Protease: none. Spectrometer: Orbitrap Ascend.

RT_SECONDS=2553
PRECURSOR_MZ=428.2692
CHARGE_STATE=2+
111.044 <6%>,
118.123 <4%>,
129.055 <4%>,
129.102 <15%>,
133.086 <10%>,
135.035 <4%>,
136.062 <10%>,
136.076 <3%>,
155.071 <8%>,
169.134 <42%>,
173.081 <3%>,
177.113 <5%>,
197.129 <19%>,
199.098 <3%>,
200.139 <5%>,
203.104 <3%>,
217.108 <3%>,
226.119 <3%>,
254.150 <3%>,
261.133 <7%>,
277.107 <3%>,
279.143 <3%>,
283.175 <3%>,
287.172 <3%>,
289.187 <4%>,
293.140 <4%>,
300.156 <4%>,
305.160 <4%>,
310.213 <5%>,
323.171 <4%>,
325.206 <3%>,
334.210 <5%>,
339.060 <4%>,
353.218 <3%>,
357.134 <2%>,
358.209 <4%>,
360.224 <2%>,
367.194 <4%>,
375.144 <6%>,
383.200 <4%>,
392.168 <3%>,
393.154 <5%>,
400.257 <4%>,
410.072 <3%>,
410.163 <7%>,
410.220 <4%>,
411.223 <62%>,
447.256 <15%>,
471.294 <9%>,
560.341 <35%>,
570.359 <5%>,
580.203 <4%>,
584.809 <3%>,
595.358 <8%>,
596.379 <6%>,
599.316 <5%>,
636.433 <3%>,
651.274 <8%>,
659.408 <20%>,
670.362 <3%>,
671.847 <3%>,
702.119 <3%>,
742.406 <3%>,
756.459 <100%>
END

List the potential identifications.
VPVLSAKAA
Confidence: high, 99%

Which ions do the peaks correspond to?
169.134 a2, 197.129 b2, 200.139 int. AK, 287.172 int. SAK, 289.187 y3, 310.213 int. PVL, 358.209 int. SAKA, 360.224 y4, 400.257 int. LSAK, 447.256 y5, 560.341 y6, 596.379 int. PVLSAK, 659.408 y7, 756.459 y8

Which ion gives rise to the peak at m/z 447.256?
At m/z 447.256: y5, corresponding to the last 5 residues (SAKAA), charge 1+.